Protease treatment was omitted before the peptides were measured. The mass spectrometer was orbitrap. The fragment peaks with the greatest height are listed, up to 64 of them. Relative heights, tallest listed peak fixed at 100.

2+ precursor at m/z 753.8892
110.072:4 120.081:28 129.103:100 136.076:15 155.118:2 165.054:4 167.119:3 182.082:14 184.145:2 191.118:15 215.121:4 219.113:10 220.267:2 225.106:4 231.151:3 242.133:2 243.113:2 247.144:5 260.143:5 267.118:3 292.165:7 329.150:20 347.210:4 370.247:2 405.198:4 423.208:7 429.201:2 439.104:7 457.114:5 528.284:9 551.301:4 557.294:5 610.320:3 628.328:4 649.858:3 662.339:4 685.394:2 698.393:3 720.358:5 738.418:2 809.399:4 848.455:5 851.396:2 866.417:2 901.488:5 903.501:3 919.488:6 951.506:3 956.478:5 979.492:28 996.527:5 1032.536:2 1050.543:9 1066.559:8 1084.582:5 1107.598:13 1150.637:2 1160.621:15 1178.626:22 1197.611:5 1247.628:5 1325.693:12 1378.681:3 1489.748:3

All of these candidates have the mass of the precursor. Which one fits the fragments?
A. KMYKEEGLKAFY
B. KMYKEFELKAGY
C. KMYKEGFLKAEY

KMYKEEGLKAFY, candidate A. Looking at matched b and y ions, we get 18 for A, 10 for B and 9 for C.

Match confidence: high, 99%
Peak labels: 120.081 = imm(F), 136.076 = imm(Y), 182.082 = y1, 191.118 = internal AF-CO, 219.113 = internal AF, 242.133 = b2-H2O, 243.113 = b2-NH3, 260.143 = b2, 292.165 = internal YK, 329.150 = y2, 347.210 = internal KAF, 370.247 = internal GLKA, 405.198 = b6++, 423.208 = b3, 429.201 = internal EEGL, 528.284 = y4, 551.301 = b4, 662.339 = b5-H2O, 698.393 = y6, 809.399 = b6, 866.417 = b7, 951.506 = a8, 956.478 = y8, 979.492 = b8, 1066.559 = y9-H2O, 1084.582 = y9, 1107.598 = b9, 1150.637 = a10, 1160.621 = b10-H2O, 1178.626 = b10, 1247.628 = y10, 1325.693 = b11, 1378.681 = y11